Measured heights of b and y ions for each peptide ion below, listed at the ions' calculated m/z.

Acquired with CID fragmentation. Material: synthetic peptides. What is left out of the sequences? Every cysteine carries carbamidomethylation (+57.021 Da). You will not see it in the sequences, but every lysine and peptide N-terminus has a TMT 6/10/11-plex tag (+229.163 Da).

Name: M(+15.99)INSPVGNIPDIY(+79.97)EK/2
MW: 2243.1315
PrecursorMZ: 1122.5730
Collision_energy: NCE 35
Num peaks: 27
376.276 7 y1
377.206 1 b1
490.290 2 b2
505.318 2 y2
604.333 1 b3
679.334 1 y9^2
691.365 4 b4
748.348 4 y3
861.432 12 y4
877.932 1 y13^2
887.486 5 b6
944.507 3 b7
976.459 4 y5
1058.550 28 b8
1073.512 100 y6
1171.634 16 b9
1186.596 3 y7
1300.639 1 y8
1357.660 6 y9
1383.714 6 b11
1456.729 2 y10
1496.798 3 b12
1553.781 5 y11
1640.813 2 y12
1754.856 1 y13
1867.940 2 y14
1868.870 4 b14

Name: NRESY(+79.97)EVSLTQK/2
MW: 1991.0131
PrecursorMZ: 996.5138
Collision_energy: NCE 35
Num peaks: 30
344.213 11 b1
376.276 71 y1
500.314 60 b2
504.334 49 y2
517.308 3 y7^2
605.382 94 y3
629.357 45 b3
637.784 2 b8^2
682.339 7 y9^2
694.326 3 b9^2
716.389 42 b4
718.466 57 y4
744.850 7 b10^2
746.860 9 y10^2
805.498 99 y5
808.880 20 b11^2
824.911 42 y11^2
904.567 100 y6
959.419 34 b5
1033.609 22 y7
1088.461 67 b6
1187.530 83 b7
1274.562 8 b8
1276.639 17 y8
1363.671 53 y9
1387.646 39 b9
1488.693 11 b10
1492.713 3 y10
1616.752 39 b11
1648.814 21 y11

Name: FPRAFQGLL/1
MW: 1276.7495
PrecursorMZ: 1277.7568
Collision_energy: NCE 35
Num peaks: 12
377.239 21 b1
430.266 3 y4
474.291 5 b2
630.393 40 b3
648.372 6 y6
701.430 13 b4
804.473 8 y7
848.498 26 b5
901.525 92 y8
976.557 24 b6
1033.578 29 b7
1146.662 100 b8

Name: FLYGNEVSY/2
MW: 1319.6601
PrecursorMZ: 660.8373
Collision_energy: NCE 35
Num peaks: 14
269.113 42 y2
368.182 7 y3
377.239 4 b1
490.323 11 b2
497.224 9 y4
611.267 4 y5
653.386 7 b3
710.407 2 b4
824.450 4 b5
831.352 11 y7
944.436 4 y8
953.493 26 b6
1052.561 100 b7
1139.593 14 b8

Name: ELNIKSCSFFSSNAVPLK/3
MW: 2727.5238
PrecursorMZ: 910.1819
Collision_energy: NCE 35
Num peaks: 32
359.213 4 b1
376.276 16 y1
472.297 2 b2
489.360 4 y2
528.845 5 b5^2
572.361 3 b6^2
586.340 88 b3
652.376 4 b7^2
685.481 16 y4
695.892 9 b8^2
699.424 4 b4
756.518 8 y5
769.426 18 b9^2
836.932 1 y13^2
842.960 23 b10^2
870.561 6 y6
886.476 16 b11^2
929.992 6 b12^2
957.593 5 y7
987.014 48 b13^2
1015.561 5 y14^2
1022.532 90 b14^2
1044.625 7 y8
1056.682 3 b5
1072.067 100 b15^2
1120.593 3 b16^2
1129.124 4 y16^2
1177.135 2 b17^2
1185.666 4 y17^2
1191.693 4 y9
1425.794 1 y11
1672.857 1 y13